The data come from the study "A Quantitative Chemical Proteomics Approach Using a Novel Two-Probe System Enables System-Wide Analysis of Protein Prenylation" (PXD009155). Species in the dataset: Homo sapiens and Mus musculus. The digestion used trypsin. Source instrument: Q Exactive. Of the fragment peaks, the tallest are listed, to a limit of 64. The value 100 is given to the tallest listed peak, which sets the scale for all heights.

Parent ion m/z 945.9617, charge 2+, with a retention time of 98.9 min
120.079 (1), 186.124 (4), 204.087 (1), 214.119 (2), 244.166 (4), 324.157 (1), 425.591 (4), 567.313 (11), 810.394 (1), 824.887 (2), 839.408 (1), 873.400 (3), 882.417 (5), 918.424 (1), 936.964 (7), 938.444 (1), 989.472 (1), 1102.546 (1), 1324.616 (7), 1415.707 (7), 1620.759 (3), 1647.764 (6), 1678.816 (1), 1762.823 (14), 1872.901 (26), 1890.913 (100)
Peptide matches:
- NVFDEAILAALEPPEPK with a calcium ion in place of two protons (+37.947 Da) (unlocalised) (confidence 40%)
Precursor neutral mass: 1889.909 Da
Peaks accounted for: precursor at 1890.91, y5 at 567.31, b12 at 1324.62, y13 at 1415.71, precursor-H2O^2 at 936.96, b15 at 1647.76, a2 at 186.12, y2 at 244.17, b2 at 214.12, y10 at 1102.55, internal PPE at 324.16, y15^2 at 839.41, y8 at 918.42, immonium F at 120.08, y9 at 989.47